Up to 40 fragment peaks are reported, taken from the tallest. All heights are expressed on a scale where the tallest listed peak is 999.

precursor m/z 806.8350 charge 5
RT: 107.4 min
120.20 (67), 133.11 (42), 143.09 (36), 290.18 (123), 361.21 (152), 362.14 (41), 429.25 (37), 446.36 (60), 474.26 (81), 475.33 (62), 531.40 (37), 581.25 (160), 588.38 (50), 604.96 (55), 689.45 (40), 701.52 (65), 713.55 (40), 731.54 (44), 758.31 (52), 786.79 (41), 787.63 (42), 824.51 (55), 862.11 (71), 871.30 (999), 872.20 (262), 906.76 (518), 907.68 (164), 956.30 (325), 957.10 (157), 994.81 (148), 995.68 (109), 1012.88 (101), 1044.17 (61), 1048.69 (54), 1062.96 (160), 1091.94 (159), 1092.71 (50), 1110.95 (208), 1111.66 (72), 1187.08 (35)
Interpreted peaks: 871.30 (y16++) | 906.76 (y17++) | 956.30 (y18++) | 1110.95 (y32+++) | 1062.96 (y30+++) | 1091.94 (y21++ or y31+++) | 361.21 (b4+) | 290.18 (b3+) | 1012.88 (y19++) | 474.26 (b5+) | 120.20 (Imm-F) | 701.52 (b8+) | 446.36 (a5+) | 758.31 (b9+) | 588.38 (b7+) | 362.14 (b4+ isotope) | 689.45 (y6+) | 713.55 (y13++) | 531.40 (b6+) | 143.09 (b2+)
ID: AAFALGGLGSGFASNREELSALVAPAFAHTSQVLVDKSLK
Posterior probability: 99%
Monoisotopic mass: 4029.1324 Da; Precursor mass error: +1.6 ppm; Explained intensity: 66%; Backbone bonds with an ion: 15 of 39; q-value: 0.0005; Protein match: Multifunctional protein CAD (CAD, P27708); Residues: 556-595; Taxon: Homo sapiens; Observed mass: 4029.139 Da

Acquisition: The analysed material came from Homo sapiens. Conditions of this sample: strain: MDA-MB-231; material: cell lysate; treatment: plated on fibrillar type I collagen; time: 90 min on collagen; extract: anti-GFP immunoprecipitation (GFP-Trap), on-bead digest. Protein digestion was performed with trypsin. Run on Orbitrap Fusion, fragmented with HCD. MS2 resolution: low (0.5 m/z tolerance).